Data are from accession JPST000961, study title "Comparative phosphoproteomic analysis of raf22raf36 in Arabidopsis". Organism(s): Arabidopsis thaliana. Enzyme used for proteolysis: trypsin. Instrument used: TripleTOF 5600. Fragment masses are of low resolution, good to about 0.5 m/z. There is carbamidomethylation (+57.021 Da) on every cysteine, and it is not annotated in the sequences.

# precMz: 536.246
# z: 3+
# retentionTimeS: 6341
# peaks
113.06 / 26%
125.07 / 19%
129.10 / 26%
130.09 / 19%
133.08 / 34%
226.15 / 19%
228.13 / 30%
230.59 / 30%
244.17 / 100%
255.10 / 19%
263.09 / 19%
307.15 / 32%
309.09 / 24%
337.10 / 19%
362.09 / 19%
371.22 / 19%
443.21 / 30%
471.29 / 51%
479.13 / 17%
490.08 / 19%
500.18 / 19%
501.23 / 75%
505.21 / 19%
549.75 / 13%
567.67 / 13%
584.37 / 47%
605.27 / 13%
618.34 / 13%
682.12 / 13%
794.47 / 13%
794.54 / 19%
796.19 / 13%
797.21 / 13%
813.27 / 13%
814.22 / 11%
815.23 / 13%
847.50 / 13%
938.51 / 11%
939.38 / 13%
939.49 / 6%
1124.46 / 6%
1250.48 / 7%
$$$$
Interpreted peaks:
y6^2+	362.09
y9^2+	584.37
b7^2+	443.21
b8^2+	500.18
b9^2+	549.75
b2-H2O or y2-H2O	226.15
y2 or b2	244.17
y11^2+ or b11^2+	682.12
Leading candidate: DKPVSDY[Phospho]LVEHQP
Conf.: long shot, 35%
Other contenders: DKPVS[Phospho]DYLVEHQP, long shot, 20%; ENQQGDNGGTTIMNK, long shot, 5%